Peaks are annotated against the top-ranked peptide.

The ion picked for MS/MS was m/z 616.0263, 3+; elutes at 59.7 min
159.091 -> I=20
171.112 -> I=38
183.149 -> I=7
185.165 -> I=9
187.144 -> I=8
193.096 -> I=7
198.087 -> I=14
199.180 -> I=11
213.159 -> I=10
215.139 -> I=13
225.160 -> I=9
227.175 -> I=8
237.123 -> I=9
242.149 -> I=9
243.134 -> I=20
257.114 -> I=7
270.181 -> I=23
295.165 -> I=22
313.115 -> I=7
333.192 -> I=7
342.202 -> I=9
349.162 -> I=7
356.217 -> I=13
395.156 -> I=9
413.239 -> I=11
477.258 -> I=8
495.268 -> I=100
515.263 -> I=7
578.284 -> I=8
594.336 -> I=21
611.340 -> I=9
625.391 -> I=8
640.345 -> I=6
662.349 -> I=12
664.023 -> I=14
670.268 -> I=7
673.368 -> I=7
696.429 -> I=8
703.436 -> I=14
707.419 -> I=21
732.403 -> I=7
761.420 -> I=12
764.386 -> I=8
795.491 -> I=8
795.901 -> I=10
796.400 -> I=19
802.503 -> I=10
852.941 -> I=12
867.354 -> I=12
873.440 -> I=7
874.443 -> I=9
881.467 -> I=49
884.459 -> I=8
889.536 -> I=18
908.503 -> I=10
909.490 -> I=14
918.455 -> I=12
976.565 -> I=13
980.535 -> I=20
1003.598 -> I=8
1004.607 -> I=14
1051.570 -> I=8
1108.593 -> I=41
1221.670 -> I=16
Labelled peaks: 495.268 y5 | 594.336 y6 | 707.419 y7 | 881.467 y8 | 980.535 y9 | 1051.570 y10 | 1108.593 y11 | 1221.670 y12 | 611.340 y12++ | 732.403 y14++ | 171.112 b2 | 270.181 b3 | 625.391 b6 | 795.491 b8 | 185.165 internal-VL-CO | 199.180 internal-IL-CO | 213.159 internal-VL | 215.139 internal-LE-CO | 227.175 internal-IL | 242.149 internal-LGA | 243.134 internal-LE | 342.202 internal-VLE | 349.162 internal-PGGH | 356.217 internal-LEI | 413.239 internal-AVLE
Sequence: VAVLEILGAVC[Propionamide]LVPGGHK (prob. 90%)
Mods: propionamide on C11
Calculated monoisotopic mass: 1845.0546 Da
Precursor error: +1.3 ppm
Matched intensity: 54%

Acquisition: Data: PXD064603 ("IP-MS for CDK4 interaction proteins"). The sample derives from Homo sapiens. Sample details: strain: HEK-293T; material: cells; genotype: Flag empty vector; treatment: anti-Flag immunoprecipitation; time: 48 h after transfection; extract: Flag M2-agarose pull-down, SDS-PAGE. The sample was digested using trypsin. Peptides were fragmented with HCD and the spectra were recorded on Orbitrap Fusion Lumos.